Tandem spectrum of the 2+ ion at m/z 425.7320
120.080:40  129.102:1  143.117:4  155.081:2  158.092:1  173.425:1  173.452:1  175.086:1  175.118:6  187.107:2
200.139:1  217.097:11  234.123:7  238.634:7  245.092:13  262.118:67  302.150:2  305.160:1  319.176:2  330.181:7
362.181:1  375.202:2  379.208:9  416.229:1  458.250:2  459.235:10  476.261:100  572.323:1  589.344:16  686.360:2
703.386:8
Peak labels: 175.118 -> y1 +R, 379.208 -> y3 +GF, 476.261 -> y4 +P, 238.634 -> y4 2+, 589.344 -> y5 +I, 703.386 -> y6 +N, 262.118 -> b2 +FN, 375.202 -> b3 +I, 158.092 -> y1-NH3, 305.160 -> y2-NH3, 362.181 -> y3-NH3, 458.250 -> y4-H2O, 459.235 -> y4-NH3, 572.323 -> y5-NH3, 686.360 -> y6-NH3, 245.092 -> b2-NH3, 234.123 -> a2, 155.081 -> int. PG, 302.150 -> int. PGF, 120.080 -> immonium F
Putative IDs:
1) FNIPGFR, fairly confident
2) FNLPGFR, doubtful
The sequence fits with Ile and with Leu.
PTMs: none; Formula: C41H59N11O9; Calculated mass: 849.4497 Da; Error: -0.3 ppm; Share of listed intensity explained: 90%; Backbone bonds with an ion: 5 of 6; Residues whose order the peaks leave open: G5-F6

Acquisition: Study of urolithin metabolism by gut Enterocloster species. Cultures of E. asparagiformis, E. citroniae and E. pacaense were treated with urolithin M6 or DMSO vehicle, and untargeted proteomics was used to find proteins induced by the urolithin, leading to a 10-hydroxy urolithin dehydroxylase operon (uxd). Sample details: material: cell lysate; treatment: vehicle (DMSO); time: 4 h. Enzyme used for proteolysis: trypsin. Spectrometer: Orbitrap Fusion.